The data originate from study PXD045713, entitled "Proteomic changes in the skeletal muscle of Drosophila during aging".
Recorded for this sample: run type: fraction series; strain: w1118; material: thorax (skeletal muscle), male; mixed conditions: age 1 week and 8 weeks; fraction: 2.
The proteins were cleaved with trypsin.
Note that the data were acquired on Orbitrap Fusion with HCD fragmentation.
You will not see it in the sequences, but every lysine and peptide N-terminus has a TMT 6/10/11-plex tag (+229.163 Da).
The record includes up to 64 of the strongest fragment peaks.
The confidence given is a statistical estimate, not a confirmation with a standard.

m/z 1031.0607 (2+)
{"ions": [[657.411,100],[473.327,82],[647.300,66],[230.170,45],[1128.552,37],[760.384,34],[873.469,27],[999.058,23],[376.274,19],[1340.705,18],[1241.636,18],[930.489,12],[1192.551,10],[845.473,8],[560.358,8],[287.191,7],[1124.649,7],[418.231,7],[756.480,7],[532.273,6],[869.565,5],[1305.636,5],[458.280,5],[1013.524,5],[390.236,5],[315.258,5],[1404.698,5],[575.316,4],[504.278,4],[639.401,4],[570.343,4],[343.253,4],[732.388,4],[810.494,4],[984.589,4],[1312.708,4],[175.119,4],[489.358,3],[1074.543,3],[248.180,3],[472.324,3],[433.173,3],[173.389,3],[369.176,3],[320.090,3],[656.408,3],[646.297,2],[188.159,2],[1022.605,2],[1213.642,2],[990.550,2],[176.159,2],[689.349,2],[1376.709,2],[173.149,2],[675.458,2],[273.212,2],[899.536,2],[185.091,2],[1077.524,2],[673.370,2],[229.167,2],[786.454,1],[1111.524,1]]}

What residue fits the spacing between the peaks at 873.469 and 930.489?
Measured gap 57.020 versus residue mass 57.021: a match to glycine (G).

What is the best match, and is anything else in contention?
GMNDLLGM[+15.9949]DLVPSPK, 0.99

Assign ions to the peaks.
m/z 376.274: y(1)
m/z 473.327: y(2)
m/z 560.358: y(3)
m/z 657.411: y(4)
m/z 756.480: y(5)
m/z 869.565: y(6)
m/z 984.589: y(7)
m/z 287.191: b(1)
m/z 418.231: b(2)
m/z 532.273: b(3)
m/z 647.300: b(4)
m/z 760.384: b(5)
m/z 873.469: b(6)
m/z 930.489: b(7)
m/z 1077.524: b(8)
m/z 1192.551: b(9)
m/z 1305.636: b(10)
m/z 1404.698: b(11)
m/z 639.401: y(4)-H2O
m/z 1124.649: y(9)-CH4SO
m/z 1013.524: b(8)-CH4SO
m/z 1128.552: b(9)-CH4SO
m/z 1241.636: b(10)-CH4SO
m/z 1340.705: b(11)-CH4SO
m/z 390.236: a(2)
m/z 504.278: a(3)
m/z 732.388: a(5)
m/z 845.473: a(6)
m/z 1376.709: a(11)
m/z 999.058: p-CH4SO²⁺
m/z 185.091: internal-PS
m/z 320.090: internal-GM[+15.9949]D
m/z 433.173: internal-LGM[+15.9949]D
m/z 230.170: intact tag

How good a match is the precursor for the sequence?
The calculated value is m/z 1031.0599, and the resulting error is +0.8 ppm.

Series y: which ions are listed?
y1, y2, y3, y4, y5, y6 and y7.

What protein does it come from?
Cytochrome c oxidase subunit 5A, mitochondrial (COX5A, Q94514), residues 61 to 75.